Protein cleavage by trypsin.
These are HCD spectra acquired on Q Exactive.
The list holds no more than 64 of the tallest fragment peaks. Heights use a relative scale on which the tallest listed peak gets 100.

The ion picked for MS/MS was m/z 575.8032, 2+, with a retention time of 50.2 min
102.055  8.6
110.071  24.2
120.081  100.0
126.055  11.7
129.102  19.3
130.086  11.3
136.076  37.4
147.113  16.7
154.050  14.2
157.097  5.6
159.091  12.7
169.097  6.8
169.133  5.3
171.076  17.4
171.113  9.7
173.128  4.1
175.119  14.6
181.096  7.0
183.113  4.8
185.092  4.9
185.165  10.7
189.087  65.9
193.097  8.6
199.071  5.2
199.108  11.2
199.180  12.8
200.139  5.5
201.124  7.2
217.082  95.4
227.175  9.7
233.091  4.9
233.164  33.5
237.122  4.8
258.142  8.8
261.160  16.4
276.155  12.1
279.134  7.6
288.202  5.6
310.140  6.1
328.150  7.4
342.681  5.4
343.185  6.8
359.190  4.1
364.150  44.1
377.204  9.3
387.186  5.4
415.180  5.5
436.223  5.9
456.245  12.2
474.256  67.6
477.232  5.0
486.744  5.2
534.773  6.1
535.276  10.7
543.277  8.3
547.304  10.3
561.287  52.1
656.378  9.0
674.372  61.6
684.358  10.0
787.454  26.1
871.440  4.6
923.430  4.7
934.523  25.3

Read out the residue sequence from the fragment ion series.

The precursor ion at m/z 575.8032 carries charge 2+, so its neutral mass is 1149.592 Da.

y series, read from the C-terminus, beginning at water plus a proton (19.018):
y1 147.113: +128.095 = K
y2 276.155: +129.042 = E
y3 377.204: +101.049 = T
y4 474.256: +97.052 = P
y5 561.287: +87.031 = S
y6 674.372: +113.085 = L/I
y7 787.454: +113.082 = L/I
y8 934.523: +147.069 = F
Between the last y ion and the whole peptide (MH+): 216.08 = maybe C + L/I, or D + T, or E + S; order not shown

The b series goes from the N-terminus, and its starting value is a proton (1.007):
b2 217.082: +216.075 = maybe C + L/I, or D + T, or E + S; order not shown
b3 364.150: +147.068 = F
b4 477.232: +113.082 = L/I

Together the steps give (216.075 Da)FLLSPTEK, with each open stretch written as its mass. Each L may be isoleucine.

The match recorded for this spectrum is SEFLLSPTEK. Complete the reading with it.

SE weighs 216.075, for the gap of 216.075.
Whole peptide: calculated 1149.592 Da, measured 1149.592.

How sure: near certain, 99%
Peak assignments: 147.113 -> y1, 276.155 -> y2, 377.204 -> y3, 474.256 -> y4, 561.287 -> y5, 674.372 -> y6, 787.454 -> y7, 934.523 -> y8, 217.082 -> b2, 364.150 -> b3, 477.232 -> b4, 129.102 -> y1-H2O, 130.086 -> y1-NH3, 258.142 -> y2-H2O, 359.190 -> y3-H2O, 456.245 -> y4-H2O, 543.277 -> y5-H2O, 199.071 -> b2-H2O, 189.087 -> a2, 157.097 -> internal-SP-CO, 171.113 -> internal-PT-CO, 173.128 -> internal-LS-CO, 181.096 -> internal-PT-H2O, 183.113 -> internal-LS-H2O, 185.092 -> internal-SP, 199.108 -> internal-PT, 199.180 -> internal-LL-CO, 201.124 -> internal-LS, 227.175 -> internal-LL, 233.164 -> internal-FL-CO, 261.160 -> internal-FL, 310.140 -> internal-PTE-H2O, 328.150 -> internal-PTE, 415.180 -> internal-SPTE, 102.055 -> immonium E, 120.081 -> immonium F